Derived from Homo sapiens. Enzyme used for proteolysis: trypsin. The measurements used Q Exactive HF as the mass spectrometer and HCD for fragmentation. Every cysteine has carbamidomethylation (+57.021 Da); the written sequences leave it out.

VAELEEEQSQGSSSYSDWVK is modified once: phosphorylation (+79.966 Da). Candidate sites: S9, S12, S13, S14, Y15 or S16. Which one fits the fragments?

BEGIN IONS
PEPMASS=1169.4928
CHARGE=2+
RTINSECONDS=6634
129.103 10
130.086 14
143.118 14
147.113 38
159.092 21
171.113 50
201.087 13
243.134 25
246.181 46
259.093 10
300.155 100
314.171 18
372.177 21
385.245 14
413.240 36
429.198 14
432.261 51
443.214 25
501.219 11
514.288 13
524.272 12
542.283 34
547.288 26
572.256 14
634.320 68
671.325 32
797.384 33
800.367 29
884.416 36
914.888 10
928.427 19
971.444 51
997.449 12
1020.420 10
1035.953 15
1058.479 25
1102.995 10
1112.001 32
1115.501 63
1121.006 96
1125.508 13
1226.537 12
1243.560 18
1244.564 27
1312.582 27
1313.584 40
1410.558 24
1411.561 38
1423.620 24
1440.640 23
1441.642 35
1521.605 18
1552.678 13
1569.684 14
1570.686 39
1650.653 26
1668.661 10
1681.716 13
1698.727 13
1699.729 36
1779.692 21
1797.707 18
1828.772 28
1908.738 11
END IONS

Localized to S9: VAELEEEQS(ph)QGSSSYSDWVK. Modification at S9 explains y9 at 1058.479, y10 at 1115.501 and y11 at 1243.560; modification at S12 does not. Putting the modification on S9 matches y8 at 971.444, y9 at 1058.479 and y10 at 1115.501; putting it on S13 does not. The ion evidence from y7 at 884.416, y8 at 971.444 and y10 at 1115.501 matches a modified S9 and not a modification on S14.

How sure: near certain
Matched peaks:
- 129.103: y1-H2O
- 130.086: y1-NH3
- 143.118: a2
- 147.113: y1
- 159.092: W immonium
- 171.113: b2
- 201.087: int. AE
- 243.134: int. EL
- 246.181: y2
- 259.093: int. EE
- 300.155: b3
- 314.171: int. AEL
- 372.177: int. ELE
- 385.245: a4
- 413.240: b4
- 432.261: y3
- 443.214: int. AELE
- 501.219: int. ELEE
- 514.288: a5
- 524.272: b5-H2O
- 542.283: b5
- 547.288: y4
- 634.320: y5
- 671.325: b6
- 797.384: y6
- 800.367: b7
- 884.416: y7
- 928.427: b8
- 971.444: y8
- 997.449: b9-H3PO4
- 1058.479: y9
- 1115.501: y10
- 1125.508: b10-H3PO4
- 1226.537: y11-NH3
- 1243.560: y11
- 1244.564: y11 iso1
- 1312.582: y12-H3PO4
- 1313.584: y12-H3PO4 iso1
- 1410.558: y12
- 1411.561: y12 iso1
- 1440.640: y13-H3PO4
- 1441.642: y13-H3PO4 iso1
- 1569.684: y14-H3PO4
- 1698.727: y15-H3PO4